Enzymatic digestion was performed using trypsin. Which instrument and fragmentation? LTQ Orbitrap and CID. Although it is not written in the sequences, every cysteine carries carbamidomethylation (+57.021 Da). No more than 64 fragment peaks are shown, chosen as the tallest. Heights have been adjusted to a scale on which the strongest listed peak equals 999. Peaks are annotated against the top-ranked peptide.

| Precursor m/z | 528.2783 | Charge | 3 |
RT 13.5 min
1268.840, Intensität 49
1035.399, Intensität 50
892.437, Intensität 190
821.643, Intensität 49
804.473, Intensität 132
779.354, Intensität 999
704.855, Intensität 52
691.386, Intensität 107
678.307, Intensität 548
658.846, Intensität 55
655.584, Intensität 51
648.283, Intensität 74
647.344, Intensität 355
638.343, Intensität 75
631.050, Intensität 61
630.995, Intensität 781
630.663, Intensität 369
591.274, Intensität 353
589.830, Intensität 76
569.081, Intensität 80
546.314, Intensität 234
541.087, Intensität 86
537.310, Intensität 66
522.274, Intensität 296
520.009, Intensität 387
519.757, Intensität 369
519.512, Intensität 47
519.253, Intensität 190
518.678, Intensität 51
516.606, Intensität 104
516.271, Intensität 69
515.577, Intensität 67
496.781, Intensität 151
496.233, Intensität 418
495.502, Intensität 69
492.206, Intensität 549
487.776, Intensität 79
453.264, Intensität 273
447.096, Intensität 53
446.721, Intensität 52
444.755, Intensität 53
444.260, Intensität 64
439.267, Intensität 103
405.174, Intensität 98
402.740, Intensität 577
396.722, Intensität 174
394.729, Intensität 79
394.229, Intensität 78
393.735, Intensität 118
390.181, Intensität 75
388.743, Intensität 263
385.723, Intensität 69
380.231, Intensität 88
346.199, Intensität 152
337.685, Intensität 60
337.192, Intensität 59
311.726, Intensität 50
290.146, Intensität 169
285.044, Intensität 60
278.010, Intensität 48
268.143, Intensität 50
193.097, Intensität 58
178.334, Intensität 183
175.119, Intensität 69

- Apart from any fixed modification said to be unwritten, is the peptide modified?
  No modifications to list.

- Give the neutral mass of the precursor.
  M = (m/z − 1.00728) × 3 = 1581.813 Da.

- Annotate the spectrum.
  y(1)+ = 175.119 | y(2)+ = 290.146 | b(6)-H2O++ = 337.192 | b(6)-NH3++ = 337.685 | b(6)++ = 346.199 | y(7)++ = 390.181 | b(7)-H2O++ = 393.735 | b(7)-NH3++ = 394.229 | b(7)-NH3++ 13C = 394.729 | b(7)++ = 402.740 | y(3)+ = 405.174 | b(8)-H2O++ = 444.260 | b(8)-NH3++ = 444.755 | y(8)++ = 446.721 | b(8)++ = 453.264 | b(9)-H2O++ = 487.776 | y(4)+ = 492.206 | b(9)++ = 496.781 | prec-H2O+++ = 522.274 | b(10)-H2O++ = 537.310 | b(10)++ = 546.314 | b(11)++ = 589.830 | y(5)+ = 591.274 | b(12)-H2O++ = 638.343 | b(12)++ = 647.344 | y(6)+ = 678.307 | b(6)+ = 691.386 | b(13)++ = 704.855 | y(7)+ = 779.354 | b(7)+ = 804.473 | y(8)+ = 892.437

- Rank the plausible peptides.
  HKPTQVITSVSDDR (firm, 99%)

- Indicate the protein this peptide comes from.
  Segregation and condensation protein B (rluB, A0A2X2KCP7), residues 248 to 261 (not unique: other genes encoding it, 2).

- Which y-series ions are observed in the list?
  y1, y2, y3, y4, y5, y6, y7 and y8.